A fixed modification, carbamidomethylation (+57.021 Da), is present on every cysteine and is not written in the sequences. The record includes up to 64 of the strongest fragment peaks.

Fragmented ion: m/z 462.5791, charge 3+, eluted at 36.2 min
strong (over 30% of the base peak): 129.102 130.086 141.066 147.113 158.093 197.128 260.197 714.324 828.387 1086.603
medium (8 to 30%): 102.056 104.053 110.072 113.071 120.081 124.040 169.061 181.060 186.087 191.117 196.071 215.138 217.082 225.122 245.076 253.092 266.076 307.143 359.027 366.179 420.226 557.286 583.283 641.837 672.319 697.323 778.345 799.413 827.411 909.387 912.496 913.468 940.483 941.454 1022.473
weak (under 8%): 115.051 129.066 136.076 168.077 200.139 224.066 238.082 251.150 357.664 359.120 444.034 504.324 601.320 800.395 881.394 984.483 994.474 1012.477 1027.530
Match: NANPERAEMLLK
Reliability: 90%
Mods: none
Mass error: +1.6 ppm
Explained intensity: 45%
Bonds covered: 5 of 11
Observed mass: 1384.715 Da
Order taken from the database: N1-A2, P4-E8, M9-L10
Assignments:
102.056: immonium E
104.053: immonium M
129.102: y1-18
130.086: y1-17
147.113: y1
158.093: a2
168.077: b2-18
169.061: b2-17
186.087: b2
260.197: y2
504.324: y4
583.283: internal-PERAE
714.324: internal-PERAEM
1086.603: y9

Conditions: Sample conditions: material: cell pellet. The enzyme used for digestion was trypsin. What were the spectra measured on? Q Exactive.